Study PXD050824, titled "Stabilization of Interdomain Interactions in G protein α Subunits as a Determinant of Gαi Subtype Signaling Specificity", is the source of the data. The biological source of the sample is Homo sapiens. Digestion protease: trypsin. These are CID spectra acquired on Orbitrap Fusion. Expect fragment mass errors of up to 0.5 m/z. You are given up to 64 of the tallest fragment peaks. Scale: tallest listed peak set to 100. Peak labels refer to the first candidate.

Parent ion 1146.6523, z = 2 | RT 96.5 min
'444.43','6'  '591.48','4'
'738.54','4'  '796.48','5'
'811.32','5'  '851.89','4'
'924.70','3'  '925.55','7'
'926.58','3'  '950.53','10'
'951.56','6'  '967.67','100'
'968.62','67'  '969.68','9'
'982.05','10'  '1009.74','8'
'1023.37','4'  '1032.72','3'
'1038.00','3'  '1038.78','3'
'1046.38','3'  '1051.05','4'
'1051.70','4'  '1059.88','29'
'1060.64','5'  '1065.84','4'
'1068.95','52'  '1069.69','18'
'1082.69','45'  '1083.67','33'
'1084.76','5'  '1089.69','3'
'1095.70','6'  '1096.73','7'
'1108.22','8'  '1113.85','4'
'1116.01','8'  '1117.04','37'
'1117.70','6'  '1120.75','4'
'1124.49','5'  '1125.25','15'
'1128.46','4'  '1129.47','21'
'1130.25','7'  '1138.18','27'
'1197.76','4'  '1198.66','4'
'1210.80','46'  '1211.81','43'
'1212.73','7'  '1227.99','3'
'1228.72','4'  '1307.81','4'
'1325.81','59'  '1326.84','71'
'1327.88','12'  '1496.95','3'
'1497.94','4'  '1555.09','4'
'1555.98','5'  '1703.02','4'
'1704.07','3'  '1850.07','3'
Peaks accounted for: 444.43 is b2, 591.48 is b3, 738.54 is b4, 796.48 is y4, 950.53 is y6-NH3, 951.56 is y6-NH3 isotope, 967.67 is y6, 968.62 is y6 isotope, 1059.88 is b12++, 1082.69 is y7, 1083.67 is y7 isotope, 1095.70 is b5, 1197.76 is y8, 1210.80 is b6, 1211.81 is b6 isotope, 1307.81 is b7-H2O, 1325.81 is b7, 1496.95 is b9, 1555.09 is y9
Proposed sequence: [TMT6plex]-TIFFK[TMT6plex]DDGNYK[TMT6plex]TR, near certain, 99%
Mods: a TMT 6/10/11-plex tag on the N-terminus, a TMT 6/10/11-plex tag on K5 and a TMT 6/10/11-plex tag on K11; Calculated mass: 2291.2883 Da; Mass error: +0.8 ppm; Bond coverage: 8 of 12; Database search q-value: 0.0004; Protein: Green fluorescent protein (GFP, P42212); Residues: 97-109; Protein's organism: Aequorea victoria; Observed mass: 2291.290 Da